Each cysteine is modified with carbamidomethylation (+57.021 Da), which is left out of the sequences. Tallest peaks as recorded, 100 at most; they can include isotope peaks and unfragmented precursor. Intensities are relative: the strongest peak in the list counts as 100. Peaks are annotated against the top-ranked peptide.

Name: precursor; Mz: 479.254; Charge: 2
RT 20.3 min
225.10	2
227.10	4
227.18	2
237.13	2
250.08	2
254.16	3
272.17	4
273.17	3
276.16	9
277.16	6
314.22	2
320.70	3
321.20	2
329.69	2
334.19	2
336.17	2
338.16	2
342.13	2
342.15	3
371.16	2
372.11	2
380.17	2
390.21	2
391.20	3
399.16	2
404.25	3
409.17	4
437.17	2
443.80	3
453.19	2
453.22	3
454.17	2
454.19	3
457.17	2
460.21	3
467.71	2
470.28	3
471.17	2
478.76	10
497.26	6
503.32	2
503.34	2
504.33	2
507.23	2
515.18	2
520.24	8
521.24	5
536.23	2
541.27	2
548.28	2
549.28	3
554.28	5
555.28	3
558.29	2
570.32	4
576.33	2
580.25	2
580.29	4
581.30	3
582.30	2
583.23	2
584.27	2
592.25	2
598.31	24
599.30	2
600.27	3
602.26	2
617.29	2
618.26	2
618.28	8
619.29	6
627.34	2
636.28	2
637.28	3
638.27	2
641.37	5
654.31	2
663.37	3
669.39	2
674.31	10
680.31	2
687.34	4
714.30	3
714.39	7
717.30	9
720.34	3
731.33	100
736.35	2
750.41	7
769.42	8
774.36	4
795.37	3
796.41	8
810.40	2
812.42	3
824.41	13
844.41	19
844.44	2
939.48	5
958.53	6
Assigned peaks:
| m/z | ion |
|---|---|
| 227.18 | b2 |
| 276.16 | y2 |
| 342.13 | PED internal |
| 391.20 | y3 |
| 520.24 | y4 |
| 521.24 | y4 iso1 |
| 600.27 | y5-NH3 |
| 617.29 | y5 |
| 674.31 | y6 |
| 714.30 | y7-NH3 |
| 731.33 | y7 |
| 844.41 | y8 |
Call: ILGGPEDTR
Chance of being right: 99%
PTMs: none
Chemical formula: C40H68N12O15
Matched intensity: 36%
Cleavages seen: 7 of 8
From protein: ADP-heptose--LPS heptosyltransferase (CCNA_00390, A0A0H3C4G4)
Position in protein: 200-208
Species: Caulobacter vibrioides
Neutral mass: 956.493 Da
Termini: one end was not made by the enzyme

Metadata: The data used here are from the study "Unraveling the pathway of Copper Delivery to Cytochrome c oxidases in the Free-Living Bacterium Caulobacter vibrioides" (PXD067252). Taxon: Caulobacter vibrioides NA1000. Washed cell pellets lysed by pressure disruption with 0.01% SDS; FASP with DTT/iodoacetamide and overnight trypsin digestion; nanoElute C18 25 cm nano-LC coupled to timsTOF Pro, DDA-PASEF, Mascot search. Experimental condition: strain: NA1000; material: whole cells. Protein digestion was performed with trypsin. Spectra from timsTOF Pro.